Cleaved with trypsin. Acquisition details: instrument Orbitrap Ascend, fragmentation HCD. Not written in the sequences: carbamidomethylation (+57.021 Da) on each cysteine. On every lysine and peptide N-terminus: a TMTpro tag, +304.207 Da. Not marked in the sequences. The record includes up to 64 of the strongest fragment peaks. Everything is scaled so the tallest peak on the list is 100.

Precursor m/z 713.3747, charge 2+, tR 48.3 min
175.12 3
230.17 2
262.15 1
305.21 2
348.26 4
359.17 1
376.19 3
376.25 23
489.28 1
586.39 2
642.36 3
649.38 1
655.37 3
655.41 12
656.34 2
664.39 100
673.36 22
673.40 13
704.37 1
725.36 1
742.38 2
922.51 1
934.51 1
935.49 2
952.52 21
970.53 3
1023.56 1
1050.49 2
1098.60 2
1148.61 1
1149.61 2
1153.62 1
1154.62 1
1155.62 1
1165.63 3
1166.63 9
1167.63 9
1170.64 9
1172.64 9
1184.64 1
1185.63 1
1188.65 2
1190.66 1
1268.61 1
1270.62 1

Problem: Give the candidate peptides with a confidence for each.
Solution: APLS[Phospho]PSLNSR
Estimated confidence: 99%

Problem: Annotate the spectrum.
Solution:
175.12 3 y(1)
230.17 2 unknown
262.15 1 y(2)
305.21 2 tag ion
348.26 4 a(1)
359.17 1 y(3)-17
376.19 3 y(3)
376.25 23 b(1)
489.28 1 y(4)
586.39 2 b(3)
642.36 3 unknown
649.38 1 unknown
655.37 3 unknown
655.41 12 b(4)-98
656.34 2 y(6)-17
664.39 100 parent-98^2+
673.36 22 y(6)
673.40 13 unknown
704.37 1 parent-18^2+
725.36 1 unknown
742.38 2 y(7)-98
922.51 1 unknown
934.51 1 unknown
935.49 2 unknown
952.52 21 y(9)-98
970.53 3 unknown
1023.56 1 unknown
1050.49 2 y(9)
1098.60 2 unknown
1148.61 1 unknown
1149.61 2 unknown
1153.62 1 unknown
1154.62 1 unknown
1155.62 1 unknown
1165.63 3 unknown
1166.63 9 unknown
1167.63 9 unknown
1170.64 9 unknown
1172.64 9 unknown
1184.64 1 unknown
1185.63 1 unknown
1188.65 2 unknown
1190.66 1 unknown
1268.61 1 unknown
1270.62 1 unknown

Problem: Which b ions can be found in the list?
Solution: b1 and b3.

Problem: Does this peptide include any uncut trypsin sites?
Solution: There are none.